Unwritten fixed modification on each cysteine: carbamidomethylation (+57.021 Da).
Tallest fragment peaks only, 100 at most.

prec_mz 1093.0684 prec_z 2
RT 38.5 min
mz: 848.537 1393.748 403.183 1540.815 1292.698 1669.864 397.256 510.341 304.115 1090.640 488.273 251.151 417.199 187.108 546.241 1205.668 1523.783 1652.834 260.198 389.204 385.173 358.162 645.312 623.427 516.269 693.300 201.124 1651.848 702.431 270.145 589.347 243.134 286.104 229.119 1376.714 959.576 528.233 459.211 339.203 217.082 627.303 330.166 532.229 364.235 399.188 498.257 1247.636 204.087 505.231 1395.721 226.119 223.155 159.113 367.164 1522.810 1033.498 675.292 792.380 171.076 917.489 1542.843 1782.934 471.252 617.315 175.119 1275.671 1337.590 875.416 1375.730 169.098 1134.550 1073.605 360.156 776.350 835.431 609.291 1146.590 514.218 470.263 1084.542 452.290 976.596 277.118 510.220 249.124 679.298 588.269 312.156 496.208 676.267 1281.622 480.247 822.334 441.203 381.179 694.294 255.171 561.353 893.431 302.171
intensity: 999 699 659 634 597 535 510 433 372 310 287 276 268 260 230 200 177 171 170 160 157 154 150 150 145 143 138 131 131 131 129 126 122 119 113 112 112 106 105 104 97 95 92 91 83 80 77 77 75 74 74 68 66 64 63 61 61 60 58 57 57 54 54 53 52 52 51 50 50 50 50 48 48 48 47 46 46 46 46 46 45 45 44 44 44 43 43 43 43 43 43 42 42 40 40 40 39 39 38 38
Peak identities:
260.198  y2 +LK
397.256  y3 +H
510.341  y4 +L
623.427  y5 +I
848.537  y7 +PQ
976.596  y8 +Q
1090.640  y9 +N
1205.668  y10 +D
1292.698  y11 +S
1393.748  y12 +T
1540.815  y13 +F
1669.864  y14 +E
835.431  y14^2+
1782.934  y15 +I
187.108  b2 +VS
403.183  b4 +TD
516.269  b5 +I
645.312  b6 +E
792.380  b7 +F
893.431  b8 +T
1337.590  b12
959.576  y8-NH3
1073.605  y9-NH3
1275.671  y11-NH3
1375.730  y12-H2O
1376.714  y12-NH3
1522.810  y13-H2O
1523.783  y13-NH3
1651.848  y14-H2O
1652.834  y14-NH3
169.098  b2-H2O
270.145  b3-H2O
385.173  b4-H2O
498.257  b5-H2O
627.303  b6-H2O
875.416  b8-H2O
159.113  a2
488.273  a5
617.315  a6
1084.542  prec-NH3^2+
201.124  int(DI-CO)
217.082  int(TD)
223.155  int(LH-CO)
226.119  int(QP)
229.119  int(DI)
243.134  int(IE)
249.124  int(FT)
251.151  int(LH)
277.118  int(EF)
286.104  int(STD-H2O)
304.115  int(STD)
312.156  int(TDI-H2O)
330.166  int(TDI)
339.203  int(PQI)
358.162  int(DIE)
364.235  int(ILH)
417.199  int(STDI)
452.290  int(PQIL)
459.211  int(TDIE)
505.231  int(DIEF)
589.347  int(PQILH)
702.431  int(PQILHL)
Peptide: VSTDIEFTSDNQPQILHLK
Reliability: secure
Chemical formula: C96H153N25O33
Precursor mass error: +7.3 ppm
Bonds covered: 14 of 18
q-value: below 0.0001
Neutral mass: 2184.122 Da

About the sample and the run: Sample details: material: dried whole insect powder. Peptides were generated by digestion with trypsin. MS/MS acquired on Q Exactive HF.